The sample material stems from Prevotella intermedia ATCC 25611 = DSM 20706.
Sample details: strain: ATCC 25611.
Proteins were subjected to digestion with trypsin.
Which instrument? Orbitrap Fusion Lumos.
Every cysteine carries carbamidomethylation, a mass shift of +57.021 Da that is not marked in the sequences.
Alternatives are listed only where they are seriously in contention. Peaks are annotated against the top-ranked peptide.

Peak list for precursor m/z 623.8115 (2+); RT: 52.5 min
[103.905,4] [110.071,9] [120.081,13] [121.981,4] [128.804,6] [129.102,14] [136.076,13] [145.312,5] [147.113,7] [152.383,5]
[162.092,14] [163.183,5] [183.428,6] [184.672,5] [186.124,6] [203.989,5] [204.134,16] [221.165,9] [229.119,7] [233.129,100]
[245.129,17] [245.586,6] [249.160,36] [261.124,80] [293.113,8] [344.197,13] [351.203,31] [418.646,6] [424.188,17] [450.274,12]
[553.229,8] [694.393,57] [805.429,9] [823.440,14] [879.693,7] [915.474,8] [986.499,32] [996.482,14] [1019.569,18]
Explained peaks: {"147.113": "y1 +K", "204.134": "y2 +G", "351.203": "y3 +F", "450.274": "y4 +V", "694.393": "y6 +PF", "823.440": "y7 +E", "986.499": "y8 +Y", "261.124": "b2 +(+26)-YA", "424.188": "b3 +Y", "553.229": "b4 +E", "129.102": "y1-H2O", "186.124": "y2-H2O", "805.429": "y7-H2O", "162.092": "a1", "233.129": "a2", "245.129": "internal PF", "293.113": "internal YE", "344.197": "internal PFV", "120.081": "immonium F", "136.076": "immonium Y"}
Best match: (+26)-YAYEPFVFGK, probability 0.85
Backbone bonds with an ion: 7 of 9; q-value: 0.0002; Neutral mass: 1245.608 Da; Order taken from the database: Y1-A2, P5-F6